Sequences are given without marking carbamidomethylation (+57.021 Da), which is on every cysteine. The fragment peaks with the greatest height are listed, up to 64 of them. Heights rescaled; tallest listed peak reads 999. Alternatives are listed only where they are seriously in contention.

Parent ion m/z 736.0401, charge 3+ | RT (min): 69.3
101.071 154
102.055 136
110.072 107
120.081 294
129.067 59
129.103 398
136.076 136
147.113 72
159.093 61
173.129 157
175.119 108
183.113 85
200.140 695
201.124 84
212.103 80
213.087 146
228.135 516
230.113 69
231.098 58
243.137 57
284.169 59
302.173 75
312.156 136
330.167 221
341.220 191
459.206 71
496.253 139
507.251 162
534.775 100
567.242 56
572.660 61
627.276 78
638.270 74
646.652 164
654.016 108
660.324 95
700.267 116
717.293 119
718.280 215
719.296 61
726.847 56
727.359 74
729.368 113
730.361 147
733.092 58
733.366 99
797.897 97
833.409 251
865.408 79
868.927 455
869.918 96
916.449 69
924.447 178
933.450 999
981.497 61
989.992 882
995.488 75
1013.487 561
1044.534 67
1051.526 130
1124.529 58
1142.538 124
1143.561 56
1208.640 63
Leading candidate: NLIEAAEQEYEKEKLNER - very likely
Modified residues: none | Theoretical neutral mass: 2205.0913 Da | Intensity explained: 49% | Backbone bonds with an ion: 8 of 17 | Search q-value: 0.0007
Ions assigned:
m/z 933.450: y15^2
m/z 989.992: y16^2
m/z 200.140: a2
m/z 228.135: b2
m/z 868.927: y14^2
m/z 833.409: y13^2
m/z 341.220: b3
m/z 924.447: y15-18^2
m/z 101.071: Q immonium
m/z 730.361: parent-17^3
m/z 102.055: E immonium
m/z 136.076: Y immonium
m/z 175.119: y1
m/z 733.366: y11^2
m/z 797.897: y12^2
m/z 1208.640: y9
m/z 243.137: int(IE)

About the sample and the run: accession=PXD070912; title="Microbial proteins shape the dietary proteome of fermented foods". Bead-beating lysis in 5% SDS, S-Trap digestion with trypsin, 1 µg peptides on 75 cm PepMap C18 nanoLC, 140 min gradient, Orbitrap Exploris 480 DDA top-15. The sample: material: tempeh; extract: SDS lysate, S-Trap tryptic peptides. Digest: trypsin. The fragmentation method was HCD, and the measurements were made on Orbitrap Exploris 480.